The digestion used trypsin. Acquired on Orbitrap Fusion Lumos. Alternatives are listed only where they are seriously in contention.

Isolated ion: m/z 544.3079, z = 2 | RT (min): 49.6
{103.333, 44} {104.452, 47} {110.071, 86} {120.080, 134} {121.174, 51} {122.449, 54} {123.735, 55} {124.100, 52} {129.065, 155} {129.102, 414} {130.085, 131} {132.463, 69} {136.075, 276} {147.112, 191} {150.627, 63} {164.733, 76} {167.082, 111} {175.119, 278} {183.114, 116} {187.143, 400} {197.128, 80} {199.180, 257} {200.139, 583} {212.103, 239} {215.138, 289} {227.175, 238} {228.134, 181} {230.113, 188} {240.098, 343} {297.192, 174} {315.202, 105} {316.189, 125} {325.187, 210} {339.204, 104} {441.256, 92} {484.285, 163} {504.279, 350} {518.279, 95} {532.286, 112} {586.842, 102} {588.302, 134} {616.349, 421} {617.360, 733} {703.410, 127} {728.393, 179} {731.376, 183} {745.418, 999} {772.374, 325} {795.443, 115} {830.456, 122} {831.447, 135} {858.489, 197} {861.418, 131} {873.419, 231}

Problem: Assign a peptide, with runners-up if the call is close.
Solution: AGTLQLTVER 0.99

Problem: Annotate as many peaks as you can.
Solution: [(129.065, "b(2)"), (175.119, "y(1)"), (212.103, "b(3)-H2O"), (230.113, "b(3)"), (325.187, "b(4)-H2O"), (504.279, "y(4)"), (617.360, "y(5)"), (728.393, "y(6)-NH3"), (745.418, "y(6)")]

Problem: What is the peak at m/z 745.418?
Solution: The annotation at m/z 745.418 is y(6), which stands for the last 6 residues (QLTVER), charge 1+.